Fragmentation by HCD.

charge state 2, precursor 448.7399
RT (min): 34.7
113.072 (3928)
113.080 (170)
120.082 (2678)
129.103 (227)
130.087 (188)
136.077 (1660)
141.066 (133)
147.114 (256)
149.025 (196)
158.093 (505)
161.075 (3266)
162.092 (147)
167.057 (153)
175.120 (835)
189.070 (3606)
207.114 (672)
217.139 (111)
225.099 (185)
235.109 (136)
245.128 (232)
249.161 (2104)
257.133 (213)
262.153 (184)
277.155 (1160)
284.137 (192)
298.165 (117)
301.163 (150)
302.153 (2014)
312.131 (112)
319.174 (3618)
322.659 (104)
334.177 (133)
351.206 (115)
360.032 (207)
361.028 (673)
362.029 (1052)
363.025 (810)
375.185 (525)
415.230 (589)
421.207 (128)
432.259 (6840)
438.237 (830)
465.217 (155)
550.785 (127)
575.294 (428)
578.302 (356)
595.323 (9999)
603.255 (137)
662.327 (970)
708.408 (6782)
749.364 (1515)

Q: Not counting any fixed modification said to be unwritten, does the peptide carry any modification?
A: Negative.

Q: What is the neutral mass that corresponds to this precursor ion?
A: Computed: 895.465 Da. Method: (m/z − 1.00728) × 2.

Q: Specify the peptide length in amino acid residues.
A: Its length is 8 residues.

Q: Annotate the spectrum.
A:
175.120,y1+
262.153,y2+
319.174,y3+
432.259,y4+
595.323,y5+
298.165,y5++
708.408,y6+
189.070,b2+
302.153,b3+
465.217,b4+
578.302,b5+
158.093,y1-NH3+
245.128,y2-NH3+
301.163,y3-H2O+
415.230,y4-NH3+
161.075,a2+
249.161,int(LY-CO)
277.155,int(LY)
334.177,int(YLG)
136.077,Y immonium

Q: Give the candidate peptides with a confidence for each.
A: GMLYLGSR (confidence 0.99)

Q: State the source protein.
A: E3 ubiquitin-protein ligase ZNRF1 (ZNRF1, Q8ND25), residues 114 to 121.

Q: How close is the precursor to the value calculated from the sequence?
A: The error is +7.4 ppm, given a calculated m/z of 448.7366.